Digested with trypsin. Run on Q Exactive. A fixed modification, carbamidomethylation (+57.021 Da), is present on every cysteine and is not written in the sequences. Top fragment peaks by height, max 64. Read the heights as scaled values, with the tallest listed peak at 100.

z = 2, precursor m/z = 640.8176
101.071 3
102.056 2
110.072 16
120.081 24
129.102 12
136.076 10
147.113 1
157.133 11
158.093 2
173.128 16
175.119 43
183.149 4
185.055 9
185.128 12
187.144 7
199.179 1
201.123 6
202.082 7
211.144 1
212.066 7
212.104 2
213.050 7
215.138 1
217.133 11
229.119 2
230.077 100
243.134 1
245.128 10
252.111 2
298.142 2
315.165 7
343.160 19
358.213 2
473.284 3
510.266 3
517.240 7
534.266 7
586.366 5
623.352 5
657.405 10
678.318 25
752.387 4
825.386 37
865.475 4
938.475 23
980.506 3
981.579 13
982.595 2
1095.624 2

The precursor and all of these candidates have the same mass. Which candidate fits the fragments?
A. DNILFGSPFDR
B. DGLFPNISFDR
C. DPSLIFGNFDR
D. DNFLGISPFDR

Answer: A (DNILFGSPFDR). Compare the matched b and y ions: 7 for A, 1 for B, 1 for C and 3 for D.

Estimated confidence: 99%
Peak annotations:
230.08 b_2
175.12 y_1
825.39 y_7
678.32 y_6
120.08 F immonium
938.48 y_8
343.16 b_3
217.13 internal PF-28
245.13 internal PF
202.08 a_2
517.24 y_4-17
212.07 b_2-18
315.17 a_3
534.27 y_4
213.05 b_2-17
158.09 y_1-17
Probably co-isolated: LALDLEIATYR [z=2] - b_2 185.13, y_4 510.27, y_5 623.35, y_6 752.39, y_7 865.48, y_8 980.51